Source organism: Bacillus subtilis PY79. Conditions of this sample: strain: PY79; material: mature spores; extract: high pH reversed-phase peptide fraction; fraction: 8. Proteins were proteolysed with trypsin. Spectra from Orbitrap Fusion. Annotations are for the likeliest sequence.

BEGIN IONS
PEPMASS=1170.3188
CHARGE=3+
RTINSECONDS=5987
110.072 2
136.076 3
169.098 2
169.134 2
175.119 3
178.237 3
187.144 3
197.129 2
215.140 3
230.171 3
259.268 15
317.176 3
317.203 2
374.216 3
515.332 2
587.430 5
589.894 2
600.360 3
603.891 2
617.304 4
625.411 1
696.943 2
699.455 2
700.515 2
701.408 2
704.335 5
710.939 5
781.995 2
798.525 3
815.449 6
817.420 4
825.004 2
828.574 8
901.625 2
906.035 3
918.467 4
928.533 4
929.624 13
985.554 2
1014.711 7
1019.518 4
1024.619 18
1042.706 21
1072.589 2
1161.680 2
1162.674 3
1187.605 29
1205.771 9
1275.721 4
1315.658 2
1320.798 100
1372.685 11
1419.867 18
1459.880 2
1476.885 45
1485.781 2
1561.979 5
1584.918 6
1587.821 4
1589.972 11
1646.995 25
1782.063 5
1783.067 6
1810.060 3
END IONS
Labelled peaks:
b7 1320.80
b9 1476.89
y12 1187.61
b11 1647.00
b5 1042.71
b8 1419.87
b4 929.62
y14 1372.69
b10 1589.97
b6 1205.77
b3 828.57
a5 1014.71
a12 M+1 1783.07
y7 704.34
a10 1561.98
a12 1782.06
b1 587.43
y9 918.47
y10 1019.52
y6 617.30
y8 817.42
intact tag 230.17
imm Y 136.08
b12 1810.06
int. TL-CO 187.14
y1 175.12
y3 374.22
int. TL 215.14
a4 901.63
y13 1315.66
int. TL-H2O 197.13
b2 700.52
b17++ 1161.68
y15 1485.78
int. PA 169.10
Rank 1: (+229.16)-K(+229.16)LQTLYDVGLGYITLGQPATTLSGGEAQR, probability 0.99
Modified residues: a TMT 6/10/11-plex tag on the N-terminus and a TMT 6/10/11-plex tag on K1
Monoisotopic mass: 3507.9343 Da
Precursor error: +0.1 ppm
Backbone bonds with an ion: 23 of 28
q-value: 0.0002
From protein: UvrABC system protein A (uvrA, O34863)
Taxon: Bacillus subtilis
Precursor neutral mass: 3507.935 Da
Order not fixed by the main ion series: I13-T14, P18-A19, G24-E26, A27-Q28